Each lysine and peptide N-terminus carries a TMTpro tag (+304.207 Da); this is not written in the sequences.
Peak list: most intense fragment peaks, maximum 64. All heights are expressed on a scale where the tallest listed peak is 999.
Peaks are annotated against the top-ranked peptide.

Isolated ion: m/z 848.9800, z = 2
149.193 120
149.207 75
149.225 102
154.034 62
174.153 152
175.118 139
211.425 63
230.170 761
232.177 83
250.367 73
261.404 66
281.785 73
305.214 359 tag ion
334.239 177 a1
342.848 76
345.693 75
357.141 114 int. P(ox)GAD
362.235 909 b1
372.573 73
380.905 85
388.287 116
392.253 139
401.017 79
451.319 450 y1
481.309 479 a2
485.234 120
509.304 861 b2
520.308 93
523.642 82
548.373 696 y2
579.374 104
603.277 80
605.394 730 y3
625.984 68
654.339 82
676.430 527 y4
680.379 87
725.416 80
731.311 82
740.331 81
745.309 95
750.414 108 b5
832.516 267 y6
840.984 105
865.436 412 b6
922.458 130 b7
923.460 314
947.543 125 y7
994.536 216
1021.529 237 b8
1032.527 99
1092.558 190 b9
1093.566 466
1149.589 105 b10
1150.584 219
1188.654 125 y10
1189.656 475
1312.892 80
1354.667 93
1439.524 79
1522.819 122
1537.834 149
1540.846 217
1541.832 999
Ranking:
* GFP(ox)GADGVAGPK (medium, 70%)

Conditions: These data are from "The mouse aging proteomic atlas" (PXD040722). The biological source of the sample is Mus musculus. Experimental condition: strain: C57BL/6J; genotype: wild type; mixed in run: ages 6, 15, 24 and 30 months. The protease used was trypsin. The experiment used Orbitrap Fusion Lumos as its mass spectrometer.